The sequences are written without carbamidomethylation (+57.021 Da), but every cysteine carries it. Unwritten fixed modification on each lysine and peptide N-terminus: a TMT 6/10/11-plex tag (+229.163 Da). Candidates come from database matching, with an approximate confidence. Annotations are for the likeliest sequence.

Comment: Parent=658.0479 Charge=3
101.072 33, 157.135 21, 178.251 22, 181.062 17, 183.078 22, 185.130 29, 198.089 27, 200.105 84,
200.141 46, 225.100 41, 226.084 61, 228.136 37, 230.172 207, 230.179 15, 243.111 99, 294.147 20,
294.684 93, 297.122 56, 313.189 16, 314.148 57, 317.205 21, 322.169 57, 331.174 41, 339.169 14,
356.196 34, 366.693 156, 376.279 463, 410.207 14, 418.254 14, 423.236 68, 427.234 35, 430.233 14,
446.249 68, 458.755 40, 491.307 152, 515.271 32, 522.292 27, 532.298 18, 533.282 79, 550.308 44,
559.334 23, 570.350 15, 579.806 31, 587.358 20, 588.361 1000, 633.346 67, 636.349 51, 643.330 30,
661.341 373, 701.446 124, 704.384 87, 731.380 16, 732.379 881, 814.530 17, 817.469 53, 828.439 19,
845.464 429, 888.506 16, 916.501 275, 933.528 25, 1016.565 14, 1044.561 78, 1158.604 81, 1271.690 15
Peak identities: y3 588.361 | b5 732.379 | y1 376.279 | b6 845.464 | b4 661.341 | b7 916.501 | whole tag 230.172 | y2 491.307 | y4 701.446 | int(QN) 243.111 | y3++ 294.684 | a5 704.384 | int(QA) 200.105 | b9 1158.604 | b3 533.282 | b8 1044.561 | b2 446.249 | a4 633.346 | int(AQN) 314.148 | a6 817.469 | int(NL-CO) 200.141 | int(NL) 228.136 | int(LAQN) 427.234 | int(QNL) 356.196 | immonium Q 101.072 | b3-H2O 515.271 | b4-H2O 643.330 | int(AL) 185.130 | b1 317.205 | int(AL-CO) 157.135 | b6-NH3 828.439 | y5 814.530 | a7 888.506 | int(QAL) 313.189 | y3-H2O 570.350 | b10 1271.690 | a2 418.254 | a8 1016.565
Proposed peptides:
- SESQALAQNLIPDK, secure, 99%
Theoretical neutral mass: 1971.1043 Da
Backbone bonds with an ion: 13 of 13
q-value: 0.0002
From protein: Transcription termination/antitermination protein NusA (nusA, B8FR09)
Location: 339-352
Species: Desulfitobacterium hafniense

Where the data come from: Source organism: Desulfitobacterium hafniense DCB-2. Sample details: strain: DCB-2; material: cells; extract: OFF-Gel peptide fraction; fraction: 01. The digest was prepared with trypsin. Fragmentation by HCD; spectra measured on Orbitrap Fusion Lumos.